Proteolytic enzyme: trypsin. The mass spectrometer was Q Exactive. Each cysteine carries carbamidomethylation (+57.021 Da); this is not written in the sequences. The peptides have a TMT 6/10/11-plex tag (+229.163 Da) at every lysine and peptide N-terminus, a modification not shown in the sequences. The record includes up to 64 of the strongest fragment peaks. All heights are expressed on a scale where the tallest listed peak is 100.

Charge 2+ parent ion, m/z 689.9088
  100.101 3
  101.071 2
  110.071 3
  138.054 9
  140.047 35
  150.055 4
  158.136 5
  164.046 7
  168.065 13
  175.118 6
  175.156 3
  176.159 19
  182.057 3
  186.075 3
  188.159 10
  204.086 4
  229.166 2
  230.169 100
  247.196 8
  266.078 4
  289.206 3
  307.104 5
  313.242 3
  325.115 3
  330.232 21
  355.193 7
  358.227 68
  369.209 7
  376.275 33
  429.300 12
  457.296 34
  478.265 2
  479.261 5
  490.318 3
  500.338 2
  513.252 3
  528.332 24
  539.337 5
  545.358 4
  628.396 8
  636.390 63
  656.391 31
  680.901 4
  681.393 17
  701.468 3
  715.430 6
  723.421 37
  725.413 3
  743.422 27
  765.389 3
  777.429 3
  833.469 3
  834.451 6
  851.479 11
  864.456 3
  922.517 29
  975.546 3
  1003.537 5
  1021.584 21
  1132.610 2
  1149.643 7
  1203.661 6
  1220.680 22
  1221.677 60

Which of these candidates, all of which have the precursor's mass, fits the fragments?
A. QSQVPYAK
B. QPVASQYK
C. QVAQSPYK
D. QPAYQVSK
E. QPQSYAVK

Choose C, QVAQSPYK. Number of matched b and y ions: 4 for A, 5 for B, 13 for C, 4 for D and 4 for E.

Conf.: almost certain
Interpreted peaks:
* 230.169 = intact tag
* 358.227 = b1
* 636.390 = y3
* 723.421 = y4
* 457.296 = b2
* 376.275 = y1
* 656.391 = b4
* 922.517 = y6
* 743.422 = b5
* 528.332 = b3
* 330.232 = a1
* 1021.584 = y7
* 681.393 = p-NH3^2
* 429.300 = a2
* 851.479 = y5
* 628.396 = a4
* 834.451 = y5-NH3
* 715.430 = a5
* 1003.537 = b7
* 539.337 = y2
* 680.901 = p-H2O^2
* 725.413 = b5-H2O
* 833.469 = y5-H2O
* 975.546 = a7
* 500.338 = a3
* 101.071 = imm Q